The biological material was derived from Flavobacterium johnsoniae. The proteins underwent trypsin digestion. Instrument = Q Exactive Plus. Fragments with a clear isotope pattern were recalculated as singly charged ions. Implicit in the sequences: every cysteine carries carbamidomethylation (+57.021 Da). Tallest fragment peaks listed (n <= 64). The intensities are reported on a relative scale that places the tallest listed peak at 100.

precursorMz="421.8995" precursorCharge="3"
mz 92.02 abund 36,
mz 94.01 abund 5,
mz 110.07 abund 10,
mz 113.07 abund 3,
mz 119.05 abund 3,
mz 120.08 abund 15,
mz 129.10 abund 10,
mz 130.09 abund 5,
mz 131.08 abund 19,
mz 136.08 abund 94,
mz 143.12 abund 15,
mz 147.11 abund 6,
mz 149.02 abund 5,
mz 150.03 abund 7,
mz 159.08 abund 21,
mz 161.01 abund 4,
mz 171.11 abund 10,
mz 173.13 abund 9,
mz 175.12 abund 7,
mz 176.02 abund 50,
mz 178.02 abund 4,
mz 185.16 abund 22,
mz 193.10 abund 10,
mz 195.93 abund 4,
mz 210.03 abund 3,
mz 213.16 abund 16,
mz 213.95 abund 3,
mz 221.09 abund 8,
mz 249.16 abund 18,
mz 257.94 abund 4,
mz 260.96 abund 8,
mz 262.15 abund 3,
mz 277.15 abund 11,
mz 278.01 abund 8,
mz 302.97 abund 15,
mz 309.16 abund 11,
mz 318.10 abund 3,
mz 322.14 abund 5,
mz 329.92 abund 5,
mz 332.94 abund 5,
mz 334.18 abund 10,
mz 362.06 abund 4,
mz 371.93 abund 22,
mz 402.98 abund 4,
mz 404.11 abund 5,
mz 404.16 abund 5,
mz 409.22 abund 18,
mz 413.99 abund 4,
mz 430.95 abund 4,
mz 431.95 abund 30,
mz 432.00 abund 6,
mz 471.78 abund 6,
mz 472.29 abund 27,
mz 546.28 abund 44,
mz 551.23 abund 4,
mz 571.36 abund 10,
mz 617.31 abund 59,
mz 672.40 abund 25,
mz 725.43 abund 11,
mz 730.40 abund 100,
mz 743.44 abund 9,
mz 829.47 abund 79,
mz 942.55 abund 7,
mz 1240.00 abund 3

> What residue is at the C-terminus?
Arginine, written R.

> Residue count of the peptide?
The peptide has 11 residues.

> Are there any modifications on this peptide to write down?
Negative.

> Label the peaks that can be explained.
- Imm-H, 110.07
- Imm-F, 120.08
- a2, 131.08
- Imm-Y, 136.08
- b2, 159.08
- y1, 175.12
- internal IV-CO, 185.16
- internal GY-CO, 193.10
- internal IV, 213.16
- internal GY, 221.09
- internal YI-CO, 249.16
- y2, 262.15
- internal YI, 277.15
- y5++, 309.16
- b3, 322.14
- internal GYI, 334.18
- y3, 409.22
- y8++, 471.78
- y4, 546.28
- y5, 617.31
- y6, 730.40
- y7, 829.47
- y8, 942.55

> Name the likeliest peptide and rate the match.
{"TGYIVLAHFSR": "99%"}

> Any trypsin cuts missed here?
Missed sites: 0.

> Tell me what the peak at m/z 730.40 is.
mz=730.40; ion=y6; description=the last 6 residues (LAHFSR), charge 1+

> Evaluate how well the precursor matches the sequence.
Error in ppm: -0.4 (calculated m/z 421.8997).